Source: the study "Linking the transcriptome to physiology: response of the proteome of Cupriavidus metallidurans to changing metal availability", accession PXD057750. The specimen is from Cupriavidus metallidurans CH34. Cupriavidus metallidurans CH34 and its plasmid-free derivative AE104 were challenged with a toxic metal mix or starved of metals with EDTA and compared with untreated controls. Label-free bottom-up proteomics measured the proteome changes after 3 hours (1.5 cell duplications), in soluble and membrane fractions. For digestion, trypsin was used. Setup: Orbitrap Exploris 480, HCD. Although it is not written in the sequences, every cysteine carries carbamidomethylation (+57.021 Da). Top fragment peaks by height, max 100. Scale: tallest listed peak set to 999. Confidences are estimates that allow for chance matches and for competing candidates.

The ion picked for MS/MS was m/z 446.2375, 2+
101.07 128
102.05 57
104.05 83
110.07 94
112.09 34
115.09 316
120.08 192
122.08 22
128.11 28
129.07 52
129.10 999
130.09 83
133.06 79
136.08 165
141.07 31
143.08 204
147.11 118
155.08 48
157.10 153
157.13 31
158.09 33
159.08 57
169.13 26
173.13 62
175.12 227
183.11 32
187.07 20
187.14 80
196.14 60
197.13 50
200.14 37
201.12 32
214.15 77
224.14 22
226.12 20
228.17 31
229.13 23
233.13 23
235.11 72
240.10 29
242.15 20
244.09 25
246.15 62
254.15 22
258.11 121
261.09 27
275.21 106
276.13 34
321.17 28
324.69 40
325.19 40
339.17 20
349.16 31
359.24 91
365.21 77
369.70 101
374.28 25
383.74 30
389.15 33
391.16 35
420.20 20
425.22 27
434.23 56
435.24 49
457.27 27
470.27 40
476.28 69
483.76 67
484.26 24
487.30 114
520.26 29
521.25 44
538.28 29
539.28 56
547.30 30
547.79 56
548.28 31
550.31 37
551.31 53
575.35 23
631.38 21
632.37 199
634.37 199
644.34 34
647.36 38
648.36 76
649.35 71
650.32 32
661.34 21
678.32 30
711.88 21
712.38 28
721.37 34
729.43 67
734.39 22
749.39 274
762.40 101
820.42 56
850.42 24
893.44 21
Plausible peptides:
1. AADFQLAR (0.99)
Modifications: none
Theoretical neutral mass: 890.4610 Da
Precursor error: -0.6 ppm
Share of listed intensity explained: 30%
Cleavages seen: 7 of 7
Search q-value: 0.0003
Protein: Short-chain dehydrogenase/reductase SDR (Rmet_4745, Q1LE19)
Species: Cupriavidus metallidurans
Residues whose order the peaks leave open: none
Peaks accounted for:
101.07 → Q immonium
112.09 → R-NH3 immonium
115.09 → a2
120.08 → F immonium
143.08 → b2
158.09 → y1-NH3
175.12 → y1
229.13 → y2-NH3
240.10 → b3-H2O
246.15 → y2
258.11 → b3
359.24 → y3
391.16 → int. DFQ
470.27 → y4-NH3
487.30 → y4
634.37 → y5
749.39 → y6
820.42 → y7
Probable second peptide in the scan: YPGVLSTR (2+), giving y4 476.28, y5 575.35, y6 632.37, y7 729.43